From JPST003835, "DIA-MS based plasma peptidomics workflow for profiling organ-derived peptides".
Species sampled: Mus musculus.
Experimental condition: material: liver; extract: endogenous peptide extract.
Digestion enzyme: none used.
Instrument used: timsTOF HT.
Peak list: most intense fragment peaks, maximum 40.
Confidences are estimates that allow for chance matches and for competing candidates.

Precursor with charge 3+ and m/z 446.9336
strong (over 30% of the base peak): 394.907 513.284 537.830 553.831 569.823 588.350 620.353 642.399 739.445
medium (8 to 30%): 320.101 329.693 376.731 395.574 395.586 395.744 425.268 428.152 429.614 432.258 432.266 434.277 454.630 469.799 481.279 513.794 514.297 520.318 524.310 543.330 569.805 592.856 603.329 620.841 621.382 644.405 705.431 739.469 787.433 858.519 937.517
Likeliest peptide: GVPFAKPPLGSLR (99%)
Modified residues: none
Chemical formula: C63H103N17O15
Precursor mass error: -2.2 ppm
Bonds covered: 7 of 12
Measured neutral mass: 1337.779 Da
Stretches of unproven order: G1-V2, P8-L9, G10-R13
Fragment annotation: [(394.907, "y11(3+)"), (425.268, "y8-H2O(2+)"), (432.258, "y4"), (434.277, "y8(2+)"), (469.799, "y9(2+)"), (543.330, "y10(2+)"), (642.399, "y6"), (739.445, "y7")]